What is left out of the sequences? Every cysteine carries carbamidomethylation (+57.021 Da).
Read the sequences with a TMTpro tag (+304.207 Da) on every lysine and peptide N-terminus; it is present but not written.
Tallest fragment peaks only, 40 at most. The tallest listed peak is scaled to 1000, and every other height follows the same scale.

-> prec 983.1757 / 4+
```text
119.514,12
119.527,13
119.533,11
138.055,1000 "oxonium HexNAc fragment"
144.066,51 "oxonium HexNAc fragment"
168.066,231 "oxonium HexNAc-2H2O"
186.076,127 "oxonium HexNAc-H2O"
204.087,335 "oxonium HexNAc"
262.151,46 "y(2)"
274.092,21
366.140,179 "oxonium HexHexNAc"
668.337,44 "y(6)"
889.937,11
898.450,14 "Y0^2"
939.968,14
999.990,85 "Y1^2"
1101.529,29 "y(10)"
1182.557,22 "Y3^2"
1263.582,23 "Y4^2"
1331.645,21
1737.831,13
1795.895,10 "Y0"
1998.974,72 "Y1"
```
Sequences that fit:
1) FENQTGFPPPDSR with an N-glycan of about 2134 Da, composition not settled	0.90
Observed mass: 3928.674 Da

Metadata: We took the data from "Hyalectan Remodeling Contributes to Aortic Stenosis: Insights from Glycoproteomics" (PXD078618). Source species: Homo sapiens. Glycoproteomic profiling of human aortic valve leaflets to study extracellular matrix and proteoglycan (hyalectan) remodeling in calcific aortic valve disease. Control valves from transplant donors were compared with noncalcified and calcified regions of diseased valves, multiplexed by TMTpro labelling with a pooled reference channel. Recorded for this sample: material: aortic valve leaflet; extract: guanidine HCl extract, glycopeptide enriched (HILIC-Z); multiplexed groups: control valve, noncalcified and calcified regions of diseased valve, pooled reference. Proteins were proteolysed with trypsin. Spectra were acquired by HCD fragmentation; the instrument was Orbitrap Ascend.